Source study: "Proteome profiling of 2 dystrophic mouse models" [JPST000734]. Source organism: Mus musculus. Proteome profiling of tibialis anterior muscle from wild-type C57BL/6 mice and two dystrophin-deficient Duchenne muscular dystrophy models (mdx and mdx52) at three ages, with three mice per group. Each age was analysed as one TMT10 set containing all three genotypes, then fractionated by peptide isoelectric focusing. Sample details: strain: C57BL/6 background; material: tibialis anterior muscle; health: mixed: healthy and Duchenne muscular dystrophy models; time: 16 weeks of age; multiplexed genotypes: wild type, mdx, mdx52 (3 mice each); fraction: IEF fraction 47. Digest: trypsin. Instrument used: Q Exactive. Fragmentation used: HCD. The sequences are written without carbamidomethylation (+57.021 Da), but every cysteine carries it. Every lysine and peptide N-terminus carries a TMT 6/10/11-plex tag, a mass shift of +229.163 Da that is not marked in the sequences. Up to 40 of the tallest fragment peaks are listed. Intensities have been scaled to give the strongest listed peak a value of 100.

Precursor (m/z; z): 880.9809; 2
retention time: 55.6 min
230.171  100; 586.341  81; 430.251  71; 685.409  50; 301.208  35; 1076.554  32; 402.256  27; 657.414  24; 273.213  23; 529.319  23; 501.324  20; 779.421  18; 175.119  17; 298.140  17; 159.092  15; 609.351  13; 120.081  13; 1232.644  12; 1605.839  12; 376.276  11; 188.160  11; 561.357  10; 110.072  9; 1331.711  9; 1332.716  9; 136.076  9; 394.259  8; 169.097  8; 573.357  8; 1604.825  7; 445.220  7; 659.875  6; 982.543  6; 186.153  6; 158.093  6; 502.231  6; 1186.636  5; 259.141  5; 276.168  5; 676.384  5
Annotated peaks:
m/z 230.171: whole tag
m/z 586.341: b4
m/z 430.251: b2
m/z 685.409: b5
m/z 301.208: b1
m/z 1076.554: y9
m/z 402.256: a2
m/z 657.414: a5
m/z 273.213: a1
m/z 529.319: b3
m/z 501.324: a3
m/z 779.421: y6
m/z 175.119: y1
m/z 298.140: internal-PAE
m/z 159.092: imm W
m/z 120.081: imm F
m/z 1232.644: y11
m/z 1331.711: y12
m/z 1332.716: y12 isotope
m/z 169.097: internal-PA
m/z 445.220: y3-NH3
m/z 982.543: b8
m/z 158.093: y1-NH3
m/z 502.231: internal-PAEFG
m/z 1186.636: b10
m/z 259.141: y2-NH3
m/z 276.168: y2
Candidate: AEVGVPAEFGIWTR (confidence 0.99)
Modifications: only the fixed ones
Formula: C79[13C]4H126N19[15N]O22
Calculated mass: 1759.9460 Da
Intensity explained: 85%
Cleavages seen: 9 of 13
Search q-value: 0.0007
Source protein: Filamin-A (Flna, Q8BTM8)
Protein positions: 2251-2264
Species: Mus musculus